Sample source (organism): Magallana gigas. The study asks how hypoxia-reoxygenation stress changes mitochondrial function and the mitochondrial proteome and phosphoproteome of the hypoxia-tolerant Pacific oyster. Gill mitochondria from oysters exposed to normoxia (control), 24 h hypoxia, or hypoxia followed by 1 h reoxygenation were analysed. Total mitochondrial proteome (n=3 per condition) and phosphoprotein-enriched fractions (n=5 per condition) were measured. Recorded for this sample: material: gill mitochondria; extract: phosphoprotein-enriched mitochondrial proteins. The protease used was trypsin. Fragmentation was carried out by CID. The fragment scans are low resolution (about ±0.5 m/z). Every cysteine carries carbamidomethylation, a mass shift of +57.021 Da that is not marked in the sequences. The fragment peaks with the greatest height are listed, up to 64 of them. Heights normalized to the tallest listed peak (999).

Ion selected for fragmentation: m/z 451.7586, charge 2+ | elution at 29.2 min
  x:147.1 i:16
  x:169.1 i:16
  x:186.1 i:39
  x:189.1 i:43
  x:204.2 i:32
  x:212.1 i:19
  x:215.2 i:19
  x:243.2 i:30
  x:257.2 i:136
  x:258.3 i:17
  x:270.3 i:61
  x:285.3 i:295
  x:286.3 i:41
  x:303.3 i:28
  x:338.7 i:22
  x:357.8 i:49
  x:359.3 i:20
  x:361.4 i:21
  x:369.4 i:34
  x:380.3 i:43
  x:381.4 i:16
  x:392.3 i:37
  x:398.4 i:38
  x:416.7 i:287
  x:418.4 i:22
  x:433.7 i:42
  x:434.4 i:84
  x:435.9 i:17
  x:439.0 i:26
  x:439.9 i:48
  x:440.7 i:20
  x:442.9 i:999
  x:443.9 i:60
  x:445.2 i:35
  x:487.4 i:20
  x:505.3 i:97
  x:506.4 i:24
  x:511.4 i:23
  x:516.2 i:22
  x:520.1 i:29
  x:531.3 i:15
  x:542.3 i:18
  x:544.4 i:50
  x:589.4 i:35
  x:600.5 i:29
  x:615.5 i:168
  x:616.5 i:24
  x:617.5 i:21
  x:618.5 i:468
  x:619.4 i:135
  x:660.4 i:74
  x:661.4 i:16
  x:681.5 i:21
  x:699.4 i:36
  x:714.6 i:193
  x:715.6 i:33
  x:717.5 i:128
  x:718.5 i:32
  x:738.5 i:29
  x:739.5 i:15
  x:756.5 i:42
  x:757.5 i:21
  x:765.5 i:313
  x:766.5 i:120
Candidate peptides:
1. HFIISGTK	probable
2. HFIISTGK	unlikely
Mods: none
Formula: C42H67N11O11
Calculated mass: 901.5022 Da
Precursor mass error: +0.5 ppm
Share of listed intensity explained: 58%
Bond coverage: 5 of 7
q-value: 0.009
Source protein: LRAT domain-containing protein (A0A8W8NSX0)
Taxon: Magallana gigas
Precursor neutral mass: 901.503 Da
Residues whose order the peaks leave open: S5-T7
Assigned peaks (first sequence): 257.2 [a2] | 285.3 [b2] | 380.3 [b3-H2O] | 392.3 [y4] | 398.4 [b3] | 442.9 [precursor-H2O^2] | 487.4 [y5-H2O] | 505.3 [y5] | 506.4 [y5 iso1] | 511.4 [b4] | 600.5 [y6-H2O] | 618.5 [y6] | 619.4 [y6 iso1] | 738.5 [b7-H2O] | 739.5 [b7-H2O iso1] | 756.5 [b7] | 757.5 [b7 iso1] | 765.5 [y7] | 766.5 [y7 iso1]